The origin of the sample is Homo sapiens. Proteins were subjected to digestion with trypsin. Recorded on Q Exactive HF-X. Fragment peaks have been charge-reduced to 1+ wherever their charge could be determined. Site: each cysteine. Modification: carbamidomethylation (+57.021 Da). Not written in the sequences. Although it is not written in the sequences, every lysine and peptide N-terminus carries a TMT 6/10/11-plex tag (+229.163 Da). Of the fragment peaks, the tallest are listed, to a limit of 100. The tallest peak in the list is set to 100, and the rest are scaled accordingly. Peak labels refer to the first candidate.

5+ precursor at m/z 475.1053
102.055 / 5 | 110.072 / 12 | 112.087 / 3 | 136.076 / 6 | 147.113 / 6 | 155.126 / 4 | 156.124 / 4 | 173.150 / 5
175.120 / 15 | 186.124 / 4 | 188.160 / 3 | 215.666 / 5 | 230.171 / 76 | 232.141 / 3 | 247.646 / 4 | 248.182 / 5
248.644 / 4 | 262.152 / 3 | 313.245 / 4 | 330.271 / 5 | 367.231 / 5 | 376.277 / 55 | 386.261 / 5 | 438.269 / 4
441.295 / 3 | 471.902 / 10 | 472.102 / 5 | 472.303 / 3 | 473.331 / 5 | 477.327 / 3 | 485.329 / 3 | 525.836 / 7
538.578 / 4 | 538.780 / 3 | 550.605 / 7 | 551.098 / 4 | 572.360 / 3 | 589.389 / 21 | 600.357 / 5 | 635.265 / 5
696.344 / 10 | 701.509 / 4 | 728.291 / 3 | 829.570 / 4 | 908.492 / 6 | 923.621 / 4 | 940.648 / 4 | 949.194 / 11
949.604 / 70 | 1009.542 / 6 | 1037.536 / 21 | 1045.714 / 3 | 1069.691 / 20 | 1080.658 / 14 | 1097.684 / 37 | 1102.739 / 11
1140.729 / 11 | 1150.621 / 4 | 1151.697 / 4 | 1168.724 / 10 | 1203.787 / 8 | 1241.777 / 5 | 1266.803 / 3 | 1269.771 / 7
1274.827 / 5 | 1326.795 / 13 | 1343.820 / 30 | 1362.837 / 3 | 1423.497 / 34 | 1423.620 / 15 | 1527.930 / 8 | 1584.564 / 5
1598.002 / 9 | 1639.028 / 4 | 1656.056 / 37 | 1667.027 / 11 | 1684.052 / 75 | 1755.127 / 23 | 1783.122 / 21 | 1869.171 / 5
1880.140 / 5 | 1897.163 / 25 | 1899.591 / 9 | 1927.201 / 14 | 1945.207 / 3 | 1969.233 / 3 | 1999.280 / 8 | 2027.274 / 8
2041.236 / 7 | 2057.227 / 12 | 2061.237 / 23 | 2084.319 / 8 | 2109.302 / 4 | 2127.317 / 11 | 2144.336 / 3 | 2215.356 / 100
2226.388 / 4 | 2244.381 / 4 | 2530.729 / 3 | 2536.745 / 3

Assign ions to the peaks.
y1 +K at 376.277, y3 +NV at 589.389, y5 +KV at 1045.714, y6 +G at 1102.739, y7 +T at 1203.787, y8 +A at 1274.827, b6 at 1097.684, b7 +A at 1168.724, b8 +T at 1269.771, b9 +G at 1326.795, b10 +K at 1684.052, b11 +V at 1783.122, b12 +N at 1897.163, y3-NH3 at 572.360, b6-NH3 at 1080.658, b7-NH3 at 1151.697, b10-NH3 at 1667.027, b12-NH3 at 1880.140, a6 at 1069.691, a7 at 1140.729, a8 at 1241.777, a10 at 1656.056, a11 at 1755.127, a12 at 1869.171, imm(E) at 102.055, imm(R-NH3) at 112.087, whole tag at 230.171

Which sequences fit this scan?
KRPGAEATGKVNVK
Conf.: almost certain
Next best: none close

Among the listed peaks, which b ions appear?
b6, b7, b8, b9, b10, b11 and b12.

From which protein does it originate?
Ephrin type-B receptor 4 (EPHB4, P54760), residues 149 to 162.

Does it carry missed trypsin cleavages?
2 left uncut: after K1 and K10.